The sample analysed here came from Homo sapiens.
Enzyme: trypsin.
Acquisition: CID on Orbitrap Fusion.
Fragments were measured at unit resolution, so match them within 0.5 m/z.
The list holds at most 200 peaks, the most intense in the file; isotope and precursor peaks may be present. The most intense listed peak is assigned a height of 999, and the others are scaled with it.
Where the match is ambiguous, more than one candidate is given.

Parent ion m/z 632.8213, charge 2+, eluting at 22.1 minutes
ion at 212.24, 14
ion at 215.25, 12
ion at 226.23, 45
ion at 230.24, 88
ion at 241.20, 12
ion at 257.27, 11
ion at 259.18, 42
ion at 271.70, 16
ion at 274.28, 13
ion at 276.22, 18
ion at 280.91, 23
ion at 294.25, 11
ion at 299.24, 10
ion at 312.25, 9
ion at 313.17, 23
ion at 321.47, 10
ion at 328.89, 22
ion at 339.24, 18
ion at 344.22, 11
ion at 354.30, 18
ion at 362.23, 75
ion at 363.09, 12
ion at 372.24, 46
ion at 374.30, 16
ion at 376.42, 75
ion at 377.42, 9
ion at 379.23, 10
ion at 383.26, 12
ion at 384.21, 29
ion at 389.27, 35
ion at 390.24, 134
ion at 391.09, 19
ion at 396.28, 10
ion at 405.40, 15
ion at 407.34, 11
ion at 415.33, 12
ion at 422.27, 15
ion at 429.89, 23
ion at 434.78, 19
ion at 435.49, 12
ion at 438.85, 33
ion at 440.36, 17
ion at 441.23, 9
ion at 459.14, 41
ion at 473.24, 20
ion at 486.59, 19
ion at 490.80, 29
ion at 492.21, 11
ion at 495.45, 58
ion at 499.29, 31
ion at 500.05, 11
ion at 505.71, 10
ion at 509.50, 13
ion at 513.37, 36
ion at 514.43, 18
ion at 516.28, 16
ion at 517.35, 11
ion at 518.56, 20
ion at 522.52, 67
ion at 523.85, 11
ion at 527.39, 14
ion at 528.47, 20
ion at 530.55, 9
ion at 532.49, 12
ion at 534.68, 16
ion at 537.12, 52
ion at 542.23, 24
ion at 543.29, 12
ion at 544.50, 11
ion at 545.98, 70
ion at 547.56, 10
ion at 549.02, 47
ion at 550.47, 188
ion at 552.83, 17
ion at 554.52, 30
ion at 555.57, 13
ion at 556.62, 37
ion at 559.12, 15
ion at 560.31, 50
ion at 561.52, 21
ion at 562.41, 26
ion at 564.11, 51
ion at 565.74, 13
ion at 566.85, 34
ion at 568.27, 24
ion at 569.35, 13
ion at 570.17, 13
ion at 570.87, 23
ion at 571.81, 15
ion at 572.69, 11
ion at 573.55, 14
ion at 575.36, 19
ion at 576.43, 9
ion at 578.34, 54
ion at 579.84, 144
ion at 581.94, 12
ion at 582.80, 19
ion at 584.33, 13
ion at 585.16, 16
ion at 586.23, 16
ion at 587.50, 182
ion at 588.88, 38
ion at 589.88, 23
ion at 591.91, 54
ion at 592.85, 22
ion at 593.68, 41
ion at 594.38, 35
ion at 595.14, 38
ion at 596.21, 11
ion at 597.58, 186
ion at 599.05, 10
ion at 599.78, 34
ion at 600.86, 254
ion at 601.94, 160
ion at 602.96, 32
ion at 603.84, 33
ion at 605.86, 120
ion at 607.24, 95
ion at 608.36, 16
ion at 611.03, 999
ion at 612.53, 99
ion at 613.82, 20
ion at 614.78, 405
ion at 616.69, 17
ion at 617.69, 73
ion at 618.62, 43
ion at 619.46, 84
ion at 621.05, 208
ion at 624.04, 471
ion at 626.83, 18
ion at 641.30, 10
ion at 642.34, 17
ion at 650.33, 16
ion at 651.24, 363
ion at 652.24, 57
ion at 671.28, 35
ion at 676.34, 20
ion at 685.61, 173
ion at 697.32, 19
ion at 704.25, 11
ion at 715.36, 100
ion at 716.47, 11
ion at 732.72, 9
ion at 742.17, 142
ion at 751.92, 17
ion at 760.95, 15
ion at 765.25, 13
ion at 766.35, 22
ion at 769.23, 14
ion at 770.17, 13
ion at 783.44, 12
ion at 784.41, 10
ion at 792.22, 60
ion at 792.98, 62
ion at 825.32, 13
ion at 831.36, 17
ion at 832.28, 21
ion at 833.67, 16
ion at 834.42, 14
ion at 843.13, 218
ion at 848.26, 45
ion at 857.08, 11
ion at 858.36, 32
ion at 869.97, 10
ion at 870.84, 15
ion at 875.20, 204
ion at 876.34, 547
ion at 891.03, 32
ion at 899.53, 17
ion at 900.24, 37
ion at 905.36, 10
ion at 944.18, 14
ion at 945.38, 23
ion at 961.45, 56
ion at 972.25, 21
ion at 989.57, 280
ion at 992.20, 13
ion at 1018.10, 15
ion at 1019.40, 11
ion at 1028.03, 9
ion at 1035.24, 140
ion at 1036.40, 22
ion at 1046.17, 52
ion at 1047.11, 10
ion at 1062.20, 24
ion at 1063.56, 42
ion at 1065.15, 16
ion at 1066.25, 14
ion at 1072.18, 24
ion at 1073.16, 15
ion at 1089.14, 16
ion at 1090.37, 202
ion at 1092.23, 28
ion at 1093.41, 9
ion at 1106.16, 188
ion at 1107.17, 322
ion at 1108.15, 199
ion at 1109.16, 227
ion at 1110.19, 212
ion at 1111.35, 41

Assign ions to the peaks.
389.27 (y3 +LTR) | 715.36 (y6 +TPQ) | 875.20 (y7 +C(+57.02)) | 390.24 (b1 +(+229.16)-C(+57.02)) | 550.47 (b2 +C(+57.02)) | 651.24 (b3 +T) | 876.34 (b5 +PQ) | 989.57 (b6 +L) | 1090.37 (b7 +T) | 372.24 (y3-NH3) | 499.29 (y4-H2O) | 362.23 (a1) | 624.04 (prec-H2O 2+) | 391.09 (b1 iso1) | 652.24 (b3 iso1) | 716.47 (y6 iso1)

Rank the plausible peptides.
(+229.16)-C(+57.02)C(+57.02)TPQLTR
Assignment confidence: almost certain
Could also be: none close

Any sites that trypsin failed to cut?
Missed sites: 0.

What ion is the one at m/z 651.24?
Ion: b3. m/z: 651.24. Corresponds to the first 3 residues (CCT), charge 1+.

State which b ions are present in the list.
b1, b2, b3, b5, b6 and b7.

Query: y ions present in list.
y3, y6 and y7.